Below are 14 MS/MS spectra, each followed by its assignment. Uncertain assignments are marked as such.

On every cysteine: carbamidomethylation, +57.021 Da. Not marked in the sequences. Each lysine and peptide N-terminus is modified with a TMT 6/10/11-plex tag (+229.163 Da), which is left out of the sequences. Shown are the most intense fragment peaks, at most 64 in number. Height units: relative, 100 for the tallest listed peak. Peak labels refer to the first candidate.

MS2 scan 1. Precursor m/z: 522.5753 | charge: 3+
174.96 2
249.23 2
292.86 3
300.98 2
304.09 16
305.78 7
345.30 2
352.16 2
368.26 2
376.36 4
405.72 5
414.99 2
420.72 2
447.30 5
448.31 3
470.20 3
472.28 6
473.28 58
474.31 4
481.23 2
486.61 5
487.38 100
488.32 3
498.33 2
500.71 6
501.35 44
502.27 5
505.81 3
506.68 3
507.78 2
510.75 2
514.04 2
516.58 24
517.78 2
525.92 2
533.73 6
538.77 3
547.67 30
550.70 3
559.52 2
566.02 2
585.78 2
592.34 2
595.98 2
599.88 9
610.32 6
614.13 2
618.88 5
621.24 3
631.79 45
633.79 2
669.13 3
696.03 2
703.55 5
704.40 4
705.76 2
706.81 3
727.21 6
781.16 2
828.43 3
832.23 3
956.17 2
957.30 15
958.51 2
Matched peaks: none
Proposed sequence: no confident match

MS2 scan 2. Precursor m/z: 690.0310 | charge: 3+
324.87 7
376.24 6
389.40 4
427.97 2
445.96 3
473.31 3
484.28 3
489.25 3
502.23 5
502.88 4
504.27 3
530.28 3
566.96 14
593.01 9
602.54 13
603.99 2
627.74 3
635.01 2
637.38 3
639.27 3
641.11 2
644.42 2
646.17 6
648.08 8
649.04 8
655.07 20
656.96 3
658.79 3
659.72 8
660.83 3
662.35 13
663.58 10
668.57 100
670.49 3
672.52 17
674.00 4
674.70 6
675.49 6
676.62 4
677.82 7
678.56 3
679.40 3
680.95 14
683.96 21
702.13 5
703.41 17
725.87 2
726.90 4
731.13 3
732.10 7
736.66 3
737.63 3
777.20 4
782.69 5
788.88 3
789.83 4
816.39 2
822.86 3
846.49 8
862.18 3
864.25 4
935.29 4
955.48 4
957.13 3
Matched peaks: none
Proposed sequence: unassigned

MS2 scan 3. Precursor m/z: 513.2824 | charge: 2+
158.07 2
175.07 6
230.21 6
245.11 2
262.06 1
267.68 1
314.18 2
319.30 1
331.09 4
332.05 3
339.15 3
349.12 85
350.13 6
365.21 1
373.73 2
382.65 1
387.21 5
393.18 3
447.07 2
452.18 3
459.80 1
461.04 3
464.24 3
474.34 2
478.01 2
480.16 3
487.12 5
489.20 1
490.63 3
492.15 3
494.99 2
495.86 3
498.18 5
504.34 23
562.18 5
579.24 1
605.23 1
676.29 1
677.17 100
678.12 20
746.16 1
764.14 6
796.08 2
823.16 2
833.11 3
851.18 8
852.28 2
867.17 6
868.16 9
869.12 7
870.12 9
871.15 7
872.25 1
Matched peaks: y1+ +R at 175.07, y3+ +SS at 349.12, b1+ +Y at 393.18, b2+ +V at 492.15, b4+ +AN at 677.17, b5+ +S at 764.14, b6+ +S at 851.18, y1-NH3+ at 158.07, y2-NH3+ at 245.11, y3-H2O+ at 331.09, a2+ at 464.24, parent-H2O++ at 504.34, y3+ isotope at 350.13, b4+ isotope at 678.12, b6+ isotope at 852.28
Proposed sequence: YVANSSR - 55%

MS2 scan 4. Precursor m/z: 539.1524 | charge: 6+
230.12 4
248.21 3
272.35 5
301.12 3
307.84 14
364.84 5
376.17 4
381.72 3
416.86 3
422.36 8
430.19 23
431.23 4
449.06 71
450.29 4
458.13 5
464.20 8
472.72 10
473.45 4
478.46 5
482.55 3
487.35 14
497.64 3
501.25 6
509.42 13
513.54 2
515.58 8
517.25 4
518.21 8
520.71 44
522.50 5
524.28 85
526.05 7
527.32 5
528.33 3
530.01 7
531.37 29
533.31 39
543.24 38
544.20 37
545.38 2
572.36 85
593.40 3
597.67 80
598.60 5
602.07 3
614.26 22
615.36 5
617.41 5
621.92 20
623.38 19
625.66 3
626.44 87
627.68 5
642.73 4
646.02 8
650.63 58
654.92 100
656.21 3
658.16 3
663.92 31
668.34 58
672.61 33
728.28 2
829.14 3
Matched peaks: none
Proposed sequence: not identified

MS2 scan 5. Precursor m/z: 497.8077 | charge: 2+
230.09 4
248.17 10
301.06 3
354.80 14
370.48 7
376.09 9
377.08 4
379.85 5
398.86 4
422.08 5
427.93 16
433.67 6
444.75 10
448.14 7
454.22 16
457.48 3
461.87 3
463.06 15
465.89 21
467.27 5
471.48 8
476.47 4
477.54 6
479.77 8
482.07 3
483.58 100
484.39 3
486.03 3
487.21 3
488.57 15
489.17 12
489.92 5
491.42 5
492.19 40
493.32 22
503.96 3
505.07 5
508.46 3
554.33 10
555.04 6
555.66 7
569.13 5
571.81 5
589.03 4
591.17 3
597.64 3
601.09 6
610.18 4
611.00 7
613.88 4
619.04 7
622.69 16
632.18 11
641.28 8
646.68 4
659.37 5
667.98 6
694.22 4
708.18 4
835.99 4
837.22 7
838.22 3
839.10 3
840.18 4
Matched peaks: none
Proposed sequence: unassigned

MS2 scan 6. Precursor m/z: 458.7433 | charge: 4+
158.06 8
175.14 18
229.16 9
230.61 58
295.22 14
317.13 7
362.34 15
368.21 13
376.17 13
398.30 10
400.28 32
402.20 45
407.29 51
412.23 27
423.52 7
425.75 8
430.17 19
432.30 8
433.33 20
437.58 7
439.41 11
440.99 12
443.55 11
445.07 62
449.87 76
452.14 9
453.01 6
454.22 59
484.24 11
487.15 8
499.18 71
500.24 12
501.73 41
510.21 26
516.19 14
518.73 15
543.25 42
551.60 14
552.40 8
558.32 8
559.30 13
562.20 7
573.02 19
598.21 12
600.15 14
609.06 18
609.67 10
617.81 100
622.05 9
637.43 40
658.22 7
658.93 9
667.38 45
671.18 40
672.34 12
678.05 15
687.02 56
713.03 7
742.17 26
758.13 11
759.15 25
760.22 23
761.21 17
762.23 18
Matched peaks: none
Proposed sequence: unknown

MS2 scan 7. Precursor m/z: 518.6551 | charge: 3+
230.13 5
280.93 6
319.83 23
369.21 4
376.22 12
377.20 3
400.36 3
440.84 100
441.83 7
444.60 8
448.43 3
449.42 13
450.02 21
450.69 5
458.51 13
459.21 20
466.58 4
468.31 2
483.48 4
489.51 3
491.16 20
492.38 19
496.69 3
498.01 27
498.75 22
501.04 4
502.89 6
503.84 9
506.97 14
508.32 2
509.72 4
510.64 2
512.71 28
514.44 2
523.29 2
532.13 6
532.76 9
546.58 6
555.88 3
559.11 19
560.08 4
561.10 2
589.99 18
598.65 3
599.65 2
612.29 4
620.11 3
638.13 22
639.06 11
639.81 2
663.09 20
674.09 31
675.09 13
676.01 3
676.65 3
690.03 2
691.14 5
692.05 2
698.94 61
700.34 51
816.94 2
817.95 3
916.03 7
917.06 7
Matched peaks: y1+ +K at 376.22, y3++ +FK at 440.84, y4++ +D at 498.75, y5++ +D at 555.88, y6++ +I at 612.29, b3+ +TID at 559.11, b4+ +D at 674.09, b6++ +FK at 589.99, parent-H2O+++ at 512.71, y1+ isotope at 377.20, b3+ isotope at 560.08, b4+ isotope at 675.09
Proposed sequence: TIDDFKK - 65%

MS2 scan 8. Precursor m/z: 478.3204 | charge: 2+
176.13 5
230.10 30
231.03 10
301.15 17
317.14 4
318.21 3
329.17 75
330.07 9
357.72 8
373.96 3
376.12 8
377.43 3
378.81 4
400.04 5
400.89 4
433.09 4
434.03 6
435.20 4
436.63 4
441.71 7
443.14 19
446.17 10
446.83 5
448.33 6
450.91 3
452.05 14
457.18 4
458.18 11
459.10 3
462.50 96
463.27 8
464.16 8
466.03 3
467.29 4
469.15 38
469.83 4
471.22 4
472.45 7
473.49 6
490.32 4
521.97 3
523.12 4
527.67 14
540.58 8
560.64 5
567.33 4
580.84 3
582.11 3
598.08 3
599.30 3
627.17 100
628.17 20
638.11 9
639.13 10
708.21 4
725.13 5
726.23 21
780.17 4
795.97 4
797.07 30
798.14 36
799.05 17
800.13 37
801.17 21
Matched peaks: none
Proposed sequence: no confident match

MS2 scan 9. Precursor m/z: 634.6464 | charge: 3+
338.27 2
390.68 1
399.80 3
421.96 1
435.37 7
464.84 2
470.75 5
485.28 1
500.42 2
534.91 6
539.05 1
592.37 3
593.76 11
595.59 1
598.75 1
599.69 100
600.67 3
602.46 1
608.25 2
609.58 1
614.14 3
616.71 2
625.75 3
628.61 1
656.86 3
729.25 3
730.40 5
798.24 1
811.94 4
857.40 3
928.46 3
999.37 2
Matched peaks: none
Proposed sequence: unknown

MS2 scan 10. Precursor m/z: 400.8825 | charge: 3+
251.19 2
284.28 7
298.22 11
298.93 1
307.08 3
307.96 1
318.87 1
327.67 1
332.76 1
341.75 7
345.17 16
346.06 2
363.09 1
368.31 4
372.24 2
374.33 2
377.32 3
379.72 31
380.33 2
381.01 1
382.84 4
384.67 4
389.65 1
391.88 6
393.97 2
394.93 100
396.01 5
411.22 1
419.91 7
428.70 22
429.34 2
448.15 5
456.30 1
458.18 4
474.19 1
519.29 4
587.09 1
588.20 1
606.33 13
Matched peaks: y3+ +WSR at 448.15, y4+ +A at 519.29, y5+ +S at 606.33, y7++ +LH at 428.70, b1+ +D at 345.17, b2+ +L at 458.18, b3++ +H at 298.22, b4++ +S at 341.75, b5++ +A at 377.32, parent-H2O+++ at 394.93
Proposed sequence: DLHSAWSR - 75%

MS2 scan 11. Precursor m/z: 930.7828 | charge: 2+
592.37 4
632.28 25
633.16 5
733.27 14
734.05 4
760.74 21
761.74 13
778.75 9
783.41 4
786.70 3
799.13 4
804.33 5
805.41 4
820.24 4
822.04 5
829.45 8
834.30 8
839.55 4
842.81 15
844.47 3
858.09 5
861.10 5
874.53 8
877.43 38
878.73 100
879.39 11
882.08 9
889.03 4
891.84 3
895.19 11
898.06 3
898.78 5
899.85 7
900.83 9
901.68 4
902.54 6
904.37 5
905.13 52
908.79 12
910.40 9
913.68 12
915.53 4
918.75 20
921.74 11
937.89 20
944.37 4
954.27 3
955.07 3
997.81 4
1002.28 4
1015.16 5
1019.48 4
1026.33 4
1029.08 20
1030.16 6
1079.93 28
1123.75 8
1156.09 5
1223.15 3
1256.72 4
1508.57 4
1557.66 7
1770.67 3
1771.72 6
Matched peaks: none
Proposed sequence: none found

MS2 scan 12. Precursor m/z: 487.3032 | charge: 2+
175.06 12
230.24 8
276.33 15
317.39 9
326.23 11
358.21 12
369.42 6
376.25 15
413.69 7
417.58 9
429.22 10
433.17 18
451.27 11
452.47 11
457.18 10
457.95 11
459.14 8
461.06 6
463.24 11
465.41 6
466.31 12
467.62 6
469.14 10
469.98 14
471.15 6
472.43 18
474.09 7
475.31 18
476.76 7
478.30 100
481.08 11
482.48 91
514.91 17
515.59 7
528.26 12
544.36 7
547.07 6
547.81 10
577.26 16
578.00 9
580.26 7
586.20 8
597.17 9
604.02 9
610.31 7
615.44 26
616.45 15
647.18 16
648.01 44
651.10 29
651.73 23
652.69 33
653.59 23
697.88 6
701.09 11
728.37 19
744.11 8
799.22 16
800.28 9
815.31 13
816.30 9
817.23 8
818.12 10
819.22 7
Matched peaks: none
Proposed sequence: unknown

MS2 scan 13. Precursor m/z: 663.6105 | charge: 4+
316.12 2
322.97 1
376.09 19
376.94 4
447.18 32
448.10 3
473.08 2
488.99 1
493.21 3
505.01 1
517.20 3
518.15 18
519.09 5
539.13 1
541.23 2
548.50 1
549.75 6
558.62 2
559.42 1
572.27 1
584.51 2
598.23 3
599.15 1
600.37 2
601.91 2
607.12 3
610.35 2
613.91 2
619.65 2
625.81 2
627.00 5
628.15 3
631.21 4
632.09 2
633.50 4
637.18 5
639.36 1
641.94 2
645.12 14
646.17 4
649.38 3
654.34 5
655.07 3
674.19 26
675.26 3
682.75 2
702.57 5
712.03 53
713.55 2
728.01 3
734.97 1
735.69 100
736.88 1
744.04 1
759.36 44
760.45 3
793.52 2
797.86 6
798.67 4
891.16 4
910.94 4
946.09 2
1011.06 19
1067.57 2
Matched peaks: y1+ +K at 376.09, y2+ +A at 447.18, y3+ +A at 518.15, y4+ +I at 631.21, b14++ at 910.94, b16++ +AE at 1011.06, b16+++ at 674.19, b17+++ +I at 712.03, b18+++ +A at 735.69, b19+++ +A at 759.36, y1+ isotope at 376.94, y3+ isotope at 519.09
Proposed sequence: VHLDIQVGEHANDYAEIAAK - 75%

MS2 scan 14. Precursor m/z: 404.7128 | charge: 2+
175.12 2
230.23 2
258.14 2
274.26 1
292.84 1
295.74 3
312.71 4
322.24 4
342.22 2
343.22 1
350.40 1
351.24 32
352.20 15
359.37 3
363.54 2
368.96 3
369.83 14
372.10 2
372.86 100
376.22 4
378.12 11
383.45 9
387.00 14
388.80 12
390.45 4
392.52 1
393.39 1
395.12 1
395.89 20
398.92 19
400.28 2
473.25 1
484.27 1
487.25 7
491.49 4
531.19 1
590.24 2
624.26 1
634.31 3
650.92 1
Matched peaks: none
Proposed sequence: unidentified

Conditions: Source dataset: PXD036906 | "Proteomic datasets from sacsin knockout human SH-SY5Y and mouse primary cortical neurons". Sample species: Mus musculus. The proteins had been digested by trypsin. Precursors were fragmented using CID. Fragments were measured at unit resolution, so match them within 0.5 m/z.